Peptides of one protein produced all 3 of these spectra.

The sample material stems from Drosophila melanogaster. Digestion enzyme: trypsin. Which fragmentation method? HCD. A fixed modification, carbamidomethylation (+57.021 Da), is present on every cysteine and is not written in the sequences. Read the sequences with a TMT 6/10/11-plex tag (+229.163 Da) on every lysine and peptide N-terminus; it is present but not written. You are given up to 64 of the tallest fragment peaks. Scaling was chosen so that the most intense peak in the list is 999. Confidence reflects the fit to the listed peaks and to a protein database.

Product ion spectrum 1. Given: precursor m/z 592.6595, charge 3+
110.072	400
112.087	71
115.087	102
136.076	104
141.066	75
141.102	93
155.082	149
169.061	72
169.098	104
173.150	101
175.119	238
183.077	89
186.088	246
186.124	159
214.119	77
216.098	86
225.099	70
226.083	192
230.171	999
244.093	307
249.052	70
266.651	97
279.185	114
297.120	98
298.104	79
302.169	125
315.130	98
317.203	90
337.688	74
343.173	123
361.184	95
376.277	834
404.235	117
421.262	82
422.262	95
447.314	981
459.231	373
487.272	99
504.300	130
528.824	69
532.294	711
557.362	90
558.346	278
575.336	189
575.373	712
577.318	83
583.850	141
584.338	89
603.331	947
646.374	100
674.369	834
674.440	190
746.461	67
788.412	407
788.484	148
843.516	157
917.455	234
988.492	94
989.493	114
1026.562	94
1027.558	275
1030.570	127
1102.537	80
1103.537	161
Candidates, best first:
1. SSQAANEANVQAK (confidence 0.99)
Explained peaks:
186.09	internal AN
186.12	internal NV-CO
214.12	internal NV
216.10	internal SQ
226.08	internal NE-H2O
230.17	whole tag
244.09	internal NE
297.12	internal ANE-H2O
315.13	internal ANE
317.20	b1
376.28	y1
404.24	b2
447.31	y2
504.30	a3
532.29	b3
557.36	y3-H2O
558.35	y3-NH3
575.34	a4
575.37	y3
603.33	b4
646.37	a5
674.37	b5
674.44	y4
788.41	b6
788.48	y5
917.46	b7
988.49	b8
989.49	b8 isotope
1102.54	b9

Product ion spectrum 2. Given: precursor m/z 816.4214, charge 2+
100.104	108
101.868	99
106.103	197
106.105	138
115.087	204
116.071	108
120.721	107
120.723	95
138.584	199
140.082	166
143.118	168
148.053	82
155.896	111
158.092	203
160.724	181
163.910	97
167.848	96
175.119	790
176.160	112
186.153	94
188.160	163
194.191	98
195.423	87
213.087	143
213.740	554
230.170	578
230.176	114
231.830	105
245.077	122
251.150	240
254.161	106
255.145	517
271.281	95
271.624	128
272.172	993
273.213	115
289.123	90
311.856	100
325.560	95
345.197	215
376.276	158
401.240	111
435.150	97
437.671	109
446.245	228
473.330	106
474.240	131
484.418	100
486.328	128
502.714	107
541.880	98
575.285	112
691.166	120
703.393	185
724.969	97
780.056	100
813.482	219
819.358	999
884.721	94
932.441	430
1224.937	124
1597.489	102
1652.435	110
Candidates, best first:
1. DETEDLVLSEPR (confidence 0.99)
Explained peaks:
158.09	y1-NH3
175.12	y1
230.17	whole tag
245.08	internal ED
254.16	y2-H2O
255.15	y2-NH3
272.17	y2
345.20	b1
446.25	a2
474.24	b2
575.29	b3
813.48	y7
819.36	b5
932.44	b6

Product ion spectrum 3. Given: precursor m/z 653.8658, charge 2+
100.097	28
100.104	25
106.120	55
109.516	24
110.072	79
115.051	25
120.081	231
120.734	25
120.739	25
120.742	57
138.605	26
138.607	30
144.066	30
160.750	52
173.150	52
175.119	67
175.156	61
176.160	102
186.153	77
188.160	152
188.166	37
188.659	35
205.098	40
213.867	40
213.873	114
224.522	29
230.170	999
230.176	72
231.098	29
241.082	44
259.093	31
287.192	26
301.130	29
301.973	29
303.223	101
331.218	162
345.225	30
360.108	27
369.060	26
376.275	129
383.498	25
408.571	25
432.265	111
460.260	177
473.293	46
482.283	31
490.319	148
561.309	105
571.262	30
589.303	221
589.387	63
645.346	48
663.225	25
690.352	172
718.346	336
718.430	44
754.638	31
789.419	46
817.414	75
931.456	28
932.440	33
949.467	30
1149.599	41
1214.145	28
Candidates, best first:
1. TEEEVNK (confidence 0.99)
Explained peaks:
230.17	whole tag
303.22	a1
331.22	b1
376.28	y1
432.27	a2
460.26	b2
473.29	y2-NH3
490.32	y2
561.31	a3
589.30	b3
589.39	y3
690.35	a4
718.35	b4
718.43	y4
789.42	a5
817.41	b5
931.46	b6

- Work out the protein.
  Kismet, isoform C (kis, B7Z002).